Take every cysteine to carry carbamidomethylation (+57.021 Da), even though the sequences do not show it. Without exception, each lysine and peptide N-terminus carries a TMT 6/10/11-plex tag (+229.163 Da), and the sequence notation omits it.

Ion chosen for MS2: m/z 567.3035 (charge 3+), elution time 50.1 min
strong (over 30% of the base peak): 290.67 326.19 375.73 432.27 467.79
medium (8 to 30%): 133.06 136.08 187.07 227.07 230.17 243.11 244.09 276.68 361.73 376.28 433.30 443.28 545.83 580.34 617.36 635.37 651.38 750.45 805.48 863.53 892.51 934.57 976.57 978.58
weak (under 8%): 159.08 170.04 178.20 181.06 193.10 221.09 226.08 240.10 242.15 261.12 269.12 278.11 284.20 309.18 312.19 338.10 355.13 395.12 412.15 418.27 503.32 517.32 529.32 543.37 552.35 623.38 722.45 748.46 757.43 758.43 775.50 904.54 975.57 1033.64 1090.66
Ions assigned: 133.06 -> y1, 261.12 -> y2, 443.28 -> b2, 580.34 -> b3, 290.67 -> b3++, 651.38 -> b4, 326.19 -> b4++, 750.45 -> b5, 375.73 -> b5++, 863.53 -> b6, 432.27 -> b6++, 934.57 -> b7, 467.79 -> b7++, 1033.64 -> b8, 517.32 -> b8++, 1090.66 -> b9, 545.83 -> b9++, 243.11 -> y2-H2O, 244.09 -> y2-NH3, 552.35 -> a3, 623.38 -> a4, 722.45 -> a5, 159.08 -> int(GE-CO), 187.07 -> int(GE), 193.10 -> int(GY-CO), 221.09 -> int(GY), 278.11 -> int(GYG), 284.20 -> int(AVL), 136.08 -> Imm-Y, 230.17 -> whole tag
Likeliest peptide: VNHAVLAVGYGEQN (0.99)
Chemical formula: C72[13C]4H119N20[15N]O23; Protein: Pro-cathepsin H (Ctsh, P49935); Organism: Mus musculus; Measured neutral mass: 1698.889 Da; Peptide ends: one end was not made by the enzyme; Order taken from the database: V1-N2, Y10-E12

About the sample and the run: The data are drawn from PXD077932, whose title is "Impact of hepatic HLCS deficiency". The material is from Mus musculus. Conditions of this sample: run type: fraction series; material: liver; genotype: Hlcs floxed; time: 24 h fasted; tmt mix: eGFP-injected control and iCre-injected Hlcs liver knockout; fraction: 3. Digested with trypsin. Spectra were recorded on Orbitrap Fusion Lumos using HCD fragmentation.